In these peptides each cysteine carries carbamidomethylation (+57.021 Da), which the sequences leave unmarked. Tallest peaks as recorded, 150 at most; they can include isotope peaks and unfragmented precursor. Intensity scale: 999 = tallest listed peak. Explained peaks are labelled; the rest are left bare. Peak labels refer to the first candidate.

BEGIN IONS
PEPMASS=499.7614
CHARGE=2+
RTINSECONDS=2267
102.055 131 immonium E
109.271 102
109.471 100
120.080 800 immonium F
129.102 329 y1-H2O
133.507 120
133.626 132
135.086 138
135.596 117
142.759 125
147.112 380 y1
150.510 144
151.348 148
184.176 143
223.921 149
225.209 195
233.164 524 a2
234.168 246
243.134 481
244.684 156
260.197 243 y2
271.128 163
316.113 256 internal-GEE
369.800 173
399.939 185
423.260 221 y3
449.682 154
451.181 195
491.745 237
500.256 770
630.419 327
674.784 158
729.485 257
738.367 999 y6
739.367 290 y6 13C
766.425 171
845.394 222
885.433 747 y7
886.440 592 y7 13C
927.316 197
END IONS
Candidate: IFGEEYLK [0.98]
PTMs: none
Monoisotopic mass: 997.5120 Da
Error: -3.8 ppm
Matched intensity: 49%
Bonds covered: 5 of 7
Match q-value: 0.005

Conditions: Sample from Flavobacterium johnsoniae UW101. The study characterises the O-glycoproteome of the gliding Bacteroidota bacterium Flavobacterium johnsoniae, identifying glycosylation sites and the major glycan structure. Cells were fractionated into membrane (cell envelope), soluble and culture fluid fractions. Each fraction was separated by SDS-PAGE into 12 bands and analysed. The sample: strain: UW101; extract: SDS-PAGE gel bands, trypsin digest. Proteolytic enzyme: trypsin. MS used: Orbitrap Fusion Lumos.